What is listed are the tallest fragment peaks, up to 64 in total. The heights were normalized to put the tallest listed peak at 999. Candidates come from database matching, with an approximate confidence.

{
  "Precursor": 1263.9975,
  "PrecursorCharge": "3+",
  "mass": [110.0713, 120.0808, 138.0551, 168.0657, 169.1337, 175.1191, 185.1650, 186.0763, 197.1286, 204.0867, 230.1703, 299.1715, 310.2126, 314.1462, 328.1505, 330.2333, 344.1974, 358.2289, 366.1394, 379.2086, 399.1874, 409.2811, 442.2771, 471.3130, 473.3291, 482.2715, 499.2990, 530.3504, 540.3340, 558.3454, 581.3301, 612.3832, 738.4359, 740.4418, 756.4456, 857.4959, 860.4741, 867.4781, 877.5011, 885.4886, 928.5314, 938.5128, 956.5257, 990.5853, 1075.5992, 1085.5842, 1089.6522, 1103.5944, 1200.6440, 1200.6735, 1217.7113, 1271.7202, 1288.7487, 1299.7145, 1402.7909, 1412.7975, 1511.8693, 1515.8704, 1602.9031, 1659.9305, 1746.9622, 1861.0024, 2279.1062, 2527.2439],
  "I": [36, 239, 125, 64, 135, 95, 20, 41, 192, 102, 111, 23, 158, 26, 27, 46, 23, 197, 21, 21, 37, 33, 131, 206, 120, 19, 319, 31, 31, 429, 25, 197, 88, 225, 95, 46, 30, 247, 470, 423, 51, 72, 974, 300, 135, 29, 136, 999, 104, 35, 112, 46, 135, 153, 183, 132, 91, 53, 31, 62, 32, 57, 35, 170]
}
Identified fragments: 175.1191: y1 +R, 442.2771: y4 +PGL, 499.2990: y5 +G, 612.3832: y6 +L, 740.4418: y7 +Q, 877.5011: y8 +H, 990.5853: y9 +I, 1089.6522: y10 +V, 1217.7113: y11 +Q, 1288.7487: y12 +A, 1402.7909: y13 +N, 1515.8704: y14 +L, 1602.9031: y15 +S, 1659.9305: y16 +G, 1746.9622: y17 +S, 1861.0024: y18 +N, 2279.1062: y22, 358.2289: b1 +(+229.16)-Q, 471.3130: b2 +L, 558.3454: b3 +S, 756.4456: b5 +PT, 885.4886: b6 +E, 956.5257: b7 +A, 1103.5944: b8 +F, 1200.6440: b9 +P, 1299.7145: b10 +V, 1412.7975: b11 +L, 1511.8693: b12 +V, 482.2715: y5-17, 860.4741: y8-17, 1271.7202: y12-17, 540.3340: b3-18, 738.4359: b5-18, 867.4781: b6-18, 938.5128: b7-18, 1085.5842: b8-18, 330.2333: a1, 530.3504: a3, 857.4959: a6, 928.5314: a7, 1075.5992: a8, 169.1337: internal-PV-28, 197.1286: internal-PV, 299.1715: internal-LNA, 310.2126: internal-PVL, 314.1462: internal-NAQ, 328.1505: internal-PTE, 344.1974: internal-FPV, 379.2086: internal-IHQ, 399.1874: internal-PTEA, 409.2811: internal-PVLV, 581.3301: internal-PVLVGD, 110.0713: imm H, 120.0808: imm F, 230.1703: tag ion
Rank 1: (+229.16)-QLSPTEAFPVLVGDMDNSGSLNAQVIHQLGPGLR (99%)
Modified residues: a TMT 6/10/11-plex tag on the N-terminus; Error: -0.4 ppm; Intensity explained: 92%; Cleavages seen: 27 of 33; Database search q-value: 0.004; Taxon: Homo sapiens; Order taken from the database: P4-T5, G13-D16, P31-L33

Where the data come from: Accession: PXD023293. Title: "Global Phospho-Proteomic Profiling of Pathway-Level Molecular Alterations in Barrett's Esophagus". Sample: Homo sapiens. Sample conditions: material: esophageal biopsy; multiplexed: Barrett's esophagus, paired adjacent normal and non-Barrett's control biopsies. Enzymatic digestion was performed using trypsin. Instrument for these spectra: Q Exactive HF-X. These are deconvoluted peaks, so an ion of higher charge, the precursor included, can appear at its 1+ m/z.